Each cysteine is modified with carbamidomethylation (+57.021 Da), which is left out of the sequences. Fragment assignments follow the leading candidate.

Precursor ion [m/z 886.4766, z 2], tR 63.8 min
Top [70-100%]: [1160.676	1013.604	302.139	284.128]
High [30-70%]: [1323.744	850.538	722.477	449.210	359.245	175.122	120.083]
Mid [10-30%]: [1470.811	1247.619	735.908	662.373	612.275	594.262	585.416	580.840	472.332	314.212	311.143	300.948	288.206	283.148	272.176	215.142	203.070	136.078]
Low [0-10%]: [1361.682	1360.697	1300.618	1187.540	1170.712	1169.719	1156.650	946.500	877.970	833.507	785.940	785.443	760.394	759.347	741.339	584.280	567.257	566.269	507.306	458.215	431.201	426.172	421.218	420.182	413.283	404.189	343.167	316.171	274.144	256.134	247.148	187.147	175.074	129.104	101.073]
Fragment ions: {"175.122": "y1", "288.206": "y2", "359.245": "y3", "472.332": "y4", "585.416": "y5", "722.477": "y6", "850.538": "y7", "1013.604": "y8", "507.306": "y8++", "1160.676": "y9", "580.840": "y9++", "1323.744": "y10", "662.373": "y10++", "1470.811": "y11", "735.908": "y11++", "785.443": "y12++", "203.070": "b2", "302.139": "b3", "449.210": "b4", "612.275": "b5", "759.347": "b6", "1187.540": "b9", "1300.618": "b10", "833.507": "y7-NH3", "284.128": "b3-H2O", "431.201": "b4-H2O", "741.339": "b6-H2O", "175.074": "a2", "274.144": "a3", "584.280": "a5", "247.148": "internal VF", "283.148": "internal FY-CO", "311.143": "internal FY", "458.215": "internal FYF", "101.073": "immonium Q", "120.083": "immonium F", "136.078": "immonium Y", "785.940": "y12++ 13C"}
Putative peptide: DSVFYFYQHLIALR, 99%
Chemical formula: C86H122N20O21 | Monoisotopic mass: 1770.9093 Da | Matched intensity: 83% | Source protein: Alpha,alpha-phosphotrehalase (treC, A0A1D2LT62) | Taxon: Brochothrix thermosphacta | Precursor neutral mass: 1770.939 Da | Order taken from the database: D1-S2

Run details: Conditions of this sample: material: bacterial cells; medium: meat simulation medium; time: exponential growth phase. The peptides come from proteins digested with trypsin. The instrument was Q Exactive HF-X, and the fragmentation method was HCD.